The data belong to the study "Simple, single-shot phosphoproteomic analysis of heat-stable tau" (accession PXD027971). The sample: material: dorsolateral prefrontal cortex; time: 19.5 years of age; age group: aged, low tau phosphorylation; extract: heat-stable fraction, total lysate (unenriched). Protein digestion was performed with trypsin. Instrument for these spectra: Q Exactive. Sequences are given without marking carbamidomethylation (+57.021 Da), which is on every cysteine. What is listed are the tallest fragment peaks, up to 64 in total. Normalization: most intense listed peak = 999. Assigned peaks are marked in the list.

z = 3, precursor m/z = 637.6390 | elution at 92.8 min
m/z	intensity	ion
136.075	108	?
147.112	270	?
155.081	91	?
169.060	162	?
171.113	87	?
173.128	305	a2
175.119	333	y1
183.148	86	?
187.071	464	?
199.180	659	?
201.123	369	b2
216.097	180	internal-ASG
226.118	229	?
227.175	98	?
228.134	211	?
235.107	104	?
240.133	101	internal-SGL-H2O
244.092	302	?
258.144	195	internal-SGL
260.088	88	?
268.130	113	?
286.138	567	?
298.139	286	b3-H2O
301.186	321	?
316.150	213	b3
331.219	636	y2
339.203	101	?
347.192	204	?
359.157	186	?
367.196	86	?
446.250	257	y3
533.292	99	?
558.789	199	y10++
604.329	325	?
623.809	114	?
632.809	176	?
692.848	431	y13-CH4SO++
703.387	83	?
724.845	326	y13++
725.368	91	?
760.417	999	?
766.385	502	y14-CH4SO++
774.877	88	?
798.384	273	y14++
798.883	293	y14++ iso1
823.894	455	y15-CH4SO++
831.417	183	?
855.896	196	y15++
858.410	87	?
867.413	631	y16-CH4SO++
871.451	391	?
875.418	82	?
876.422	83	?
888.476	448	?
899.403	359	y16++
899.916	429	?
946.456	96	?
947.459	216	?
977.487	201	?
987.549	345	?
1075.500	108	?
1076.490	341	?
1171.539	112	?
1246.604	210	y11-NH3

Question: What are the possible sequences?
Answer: ISDFGQM[+15.9949]ASGLNIDDRR (confidence 99%)

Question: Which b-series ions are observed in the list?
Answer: b2 and b3.

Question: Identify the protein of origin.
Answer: Microtubule-associated protein (MAP2, F6Y384, Macaca mulatta), residues 1050 to 1066 (not unique: other genes encoding it, 1).

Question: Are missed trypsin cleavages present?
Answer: 1, after R16.